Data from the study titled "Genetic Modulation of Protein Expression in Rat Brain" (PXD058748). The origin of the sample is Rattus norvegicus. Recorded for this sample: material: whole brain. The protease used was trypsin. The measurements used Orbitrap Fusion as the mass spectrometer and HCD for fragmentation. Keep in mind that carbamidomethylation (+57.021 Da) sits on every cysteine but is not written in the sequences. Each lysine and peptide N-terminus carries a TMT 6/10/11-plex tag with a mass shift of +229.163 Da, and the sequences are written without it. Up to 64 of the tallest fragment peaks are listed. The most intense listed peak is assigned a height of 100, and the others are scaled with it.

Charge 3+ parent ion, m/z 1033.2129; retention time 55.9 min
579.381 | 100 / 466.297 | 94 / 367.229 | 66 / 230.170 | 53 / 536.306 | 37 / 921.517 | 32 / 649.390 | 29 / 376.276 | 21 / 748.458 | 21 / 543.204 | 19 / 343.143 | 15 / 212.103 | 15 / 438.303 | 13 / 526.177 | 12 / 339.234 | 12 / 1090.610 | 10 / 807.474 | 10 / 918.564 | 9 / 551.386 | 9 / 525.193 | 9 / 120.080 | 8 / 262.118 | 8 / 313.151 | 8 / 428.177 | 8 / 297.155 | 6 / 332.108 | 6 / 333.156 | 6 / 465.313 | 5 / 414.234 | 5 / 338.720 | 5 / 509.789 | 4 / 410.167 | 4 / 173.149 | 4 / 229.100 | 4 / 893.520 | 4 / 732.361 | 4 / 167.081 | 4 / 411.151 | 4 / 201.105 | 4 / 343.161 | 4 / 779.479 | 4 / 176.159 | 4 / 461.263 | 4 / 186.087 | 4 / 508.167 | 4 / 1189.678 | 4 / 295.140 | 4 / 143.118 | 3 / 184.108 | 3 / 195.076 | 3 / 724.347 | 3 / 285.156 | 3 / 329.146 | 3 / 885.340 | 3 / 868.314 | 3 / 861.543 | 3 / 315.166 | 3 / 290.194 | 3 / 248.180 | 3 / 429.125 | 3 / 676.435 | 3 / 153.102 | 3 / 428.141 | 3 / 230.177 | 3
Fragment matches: [(579.381, "b3"), (466.297, "b2"), (367.229, "b1"), (230.170, "intact tag"), (536.306, "y2"), (921.517, "b6"), (649.390, "y3"), (376.276, "y1"), (748.458, "y4"), (543.204, "int. PNTDD"), (343.143, "int. PMN"), (212.103, "int. NP"), (438.303, "a2"), (339.234, "a1"), (1090.610, "y8"), (807.474, "b5"), (918.564, "y6"), (551.386, "a3"), (120.080, "Imm-F"), (262.118, "int. FN"), (313.151, "int. PNT"), (428.177, "int. PNTD"), (332.108, "int. TDD"), (333.156, "int. FNA"), (338.720, "b4 2+"), (509.789, "b7 2+"), (229.100, "int. PM"), (893.520, "a6"), (732.361, "b11 2+"), (201.105, "int. PM-CO"), (343.161, "int. AVGD"), (779.479, "a5"), (461.263, "b6 2+"), (186.087, "int. NA"), (1189.678, "y9"), (295.140, "int. PNT-H2O"), (184.108, "int. NP-CO"), (285.156, "int. NAV"), (329.146, "int. VGDG"), (861.543, "y5"), (290.194, "b3 2+"), (676.435, "b4")]
Possible identities:
- HVIPMNPNTDDLFNAVGDGIVLCK	almost certain, 99%
Formula: C131[13C]8H223N33[15N]2O40S2
Backbone bonds with an ion: 16 of 23
Protein: Lymphocyte cytosolic protein 1 (Lcp1, A0A8I6G984)
Position in protein: 234-257
Organism: Rattus norvegicus